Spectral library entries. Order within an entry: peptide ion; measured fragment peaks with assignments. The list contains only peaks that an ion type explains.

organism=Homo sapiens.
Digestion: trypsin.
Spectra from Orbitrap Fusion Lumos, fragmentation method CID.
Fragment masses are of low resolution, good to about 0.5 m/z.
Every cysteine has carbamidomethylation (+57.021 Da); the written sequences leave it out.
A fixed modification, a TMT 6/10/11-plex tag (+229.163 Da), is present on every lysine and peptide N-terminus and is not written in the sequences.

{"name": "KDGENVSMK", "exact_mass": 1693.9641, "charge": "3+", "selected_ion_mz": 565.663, "peakList": [[294.3, 3, "b1++"], [351.8, 100, "b2++"], [376.4, 17, "y1"], [380.3, 5, "b3++"], [444.9, 42, "b4++"], [501.9, 79, "b5++"], [507.4, 19, "y2"], [551.4, 55, "b6++"], [560.0, 58, "parent-H2O+++"], [586.0, 12, "b7-H2O++"], [587.5, 2, "b1"], [594.4, 71, "y3"], [595.1, 27, "b7++"], [651.5, 7, "b8-H2O++"], [660.5, 10, "b8++"], [693.5, 19, "y4"], [702.5, 6, "b2"], [703.6, 2, "b2 iso1"], [807.6, 20, "y5"], [888.7, 4, "b4"], [993.6, 38, "y7"], [994.5, 4, "y7 iso1"], [1002.6, 2, "b5"], [1101.7, 3, "b6"], [1108.7, 4, "y8"]]}
Conf.: 99%

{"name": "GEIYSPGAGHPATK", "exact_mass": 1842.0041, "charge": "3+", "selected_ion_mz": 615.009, "peakList": [[376.3, 5, "y1"], [392.0, 9, "y5++"], [416.3, 2, "b2"], [420.3, 4, "y6++"], [455.8, 2, "y7++"], [477.5, 7, "y2"], [511.4, 10, "b3-H2O"], [529.3, 2, "b3"], [532.9, 11, "y9++"], [548.4, 9, "y3"], [599.9, 57, "b10++"], [627.4, 2, "y4-H2O"], [645.5, 100, "y4"], [646.4, 8, "y4 iso1"], [683.9, 3, "b12++"], [692.4, 7, "b4"], [714.5, 2, "y12++"], [734.5, 3, "b13++"], [761.5, 3, "b5-H2O"], [779.5, 15, "b5"], [839.6, 3, "y6"], [933.5, 2, "b7"], [967.7, 4, "y8"], [1004.6, 10, "b8"], [1061.6, 28, "b9"], [1062.7, 4, "b9 iso1"], [1198.7, 6, "b10"]]}
Conf.: 99%

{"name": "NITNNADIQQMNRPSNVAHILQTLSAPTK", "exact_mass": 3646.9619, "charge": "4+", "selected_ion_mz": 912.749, "peakList": [[376.3, 9, "y1"], [574.5, 100, "y3"], [575.4, 32, "y3 iso1"], [645.5, 25, "y4"], [646.5, 10, "y4 iso1"], [732.5, 49, "y5"], [733.5, 21, "y5 iso1"], [821.6, 53, "b20+++"], [845.6, 13, "y6"], [846.7, 9, "y6 iso1"], [946.7, 13, "y7"], [947.6, 9, "y7 iso1"], [964.2, 16, "b15++"], [1074.8, 10, "y8"], [1075.8, 6, "y8 iso1"], [1106.5, 19, "b18++"], [1187.8, 8, "y9"], [1231.4, 6, "b20++"]]}
Conf.: 99%

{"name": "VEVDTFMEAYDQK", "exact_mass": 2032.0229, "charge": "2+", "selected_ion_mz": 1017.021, "peakList": [[458.4, 22, "b2"], [504.4, 58, "y2"], [557.4, 14, "b3"], [619.3, 41, "y3"], [672.4, 81, "b4"], [773.5, 14, "b5"], [782.5, 22, "y4"], [853.5, 36, "y5"], [920.6, 14, "b6"], [982.6, 17, "y6"], [1008.2, 24, "parent-H2O++"], [1051.7, 20, "b7"], [1113.7, 26, "y7"], [1180.7, 46, "b8"], [1251.7, 27, "b9"], [1260.7, 19, "y8"], [1361.7, 73, "y9"], [1476.8, 33, "y10"], [1529.8, 100, "b11"], [1575.8, 25, "y11"], [1704.9, 20, "y12"]]}
Conf.: 99%

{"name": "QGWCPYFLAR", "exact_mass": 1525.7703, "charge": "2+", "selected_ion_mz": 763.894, "peakList": [[330.3, 25, "a1"], [342.3, 8, "y3-NH3"], [358.3, 50, "b1"], [415.3, 28, "b2"], [416.3, 8, "b2 iso1"], [489.3, 7, "y4-NH3"], [506.4, 9, "y4"], [573.4, 31, "a3"], [585.4, 10, "y9++"], [601.4, 47, "b3"], [733.5, 48, "a4"], [743.5, 16, "b4-H2O"], [749.5, 8, "y6-NH3"], [926.6, 37, "y7"], [993.6, 7, "a6"], [1021.6, 29, "b6"], [1112.7, 10, "y8"], [1168.7, 16, "b7"], [1169.7, 100, "y9"], [1281.7, 20, "b8"], [1352.8, 15, "b9"]]}
Conf.: 99%